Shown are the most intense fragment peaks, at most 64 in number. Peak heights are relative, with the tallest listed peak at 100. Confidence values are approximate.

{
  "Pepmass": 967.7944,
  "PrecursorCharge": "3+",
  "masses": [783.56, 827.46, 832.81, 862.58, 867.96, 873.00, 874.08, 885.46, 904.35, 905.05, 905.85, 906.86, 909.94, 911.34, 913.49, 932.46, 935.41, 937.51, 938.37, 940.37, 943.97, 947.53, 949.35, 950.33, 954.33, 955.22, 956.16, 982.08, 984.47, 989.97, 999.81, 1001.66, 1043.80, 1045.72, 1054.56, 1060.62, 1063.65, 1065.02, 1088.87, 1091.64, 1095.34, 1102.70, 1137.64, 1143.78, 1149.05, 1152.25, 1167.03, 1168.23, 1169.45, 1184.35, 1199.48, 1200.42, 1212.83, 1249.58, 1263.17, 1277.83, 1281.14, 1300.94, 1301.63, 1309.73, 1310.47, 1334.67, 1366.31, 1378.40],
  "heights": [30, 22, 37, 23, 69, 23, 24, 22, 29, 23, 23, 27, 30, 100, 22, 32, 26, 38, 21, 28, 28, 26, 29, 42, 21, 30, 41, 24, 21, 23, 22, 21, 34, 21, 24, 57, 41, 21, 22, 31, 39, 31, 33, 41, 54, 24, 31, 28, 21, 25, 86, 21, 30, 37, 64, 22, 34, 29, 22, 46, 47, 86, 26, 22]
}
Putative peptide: NMITGTSQ(+0.98)ADC(+45.99)AVLIVAAGTGEFEAGISK (25%); N(+0.98)MITGTSQADC(+45.99)AVLIVAAGTGEFEAGISK (25%)
Neutral mass: 2900.361 Da
Peaks accounted for (best match): 937.51 is y9 | 1095.34 is y11 | 783.56 is b15++ | 832.81 is b16++ | 932.46 is b19++ | 1249.58 is b25++ | 1334.67 is b27++ | 1378.40 is b28++ | 938.37 is y9 13C

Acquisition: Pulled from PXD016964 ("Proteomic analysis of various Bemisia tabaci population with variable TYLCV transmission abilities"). This one is from Bemisia tabaci. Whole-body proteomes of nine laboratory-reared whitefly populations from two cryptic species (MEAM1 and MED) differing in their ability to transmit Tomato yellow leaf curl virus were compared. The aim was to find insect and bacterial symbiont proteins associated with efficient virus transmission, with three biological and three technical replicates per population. Adults ground in liquid nitrogen, TCA-acetone precipitation, urea solubilisation, DTT reduction, MMTS blocking, trypsin digestion, SPE desalting; nanoLC C18 on LTQ Orbitrap Velos, top-10 DDA, triplicate injections with blanks. Sample details: material: whole adult insects; medium: cotton seedlings. The protease used was trypsin. Mass spectrometer: LTQ Orbitrap Velos. Fragment tolerance: 0.5 m/z.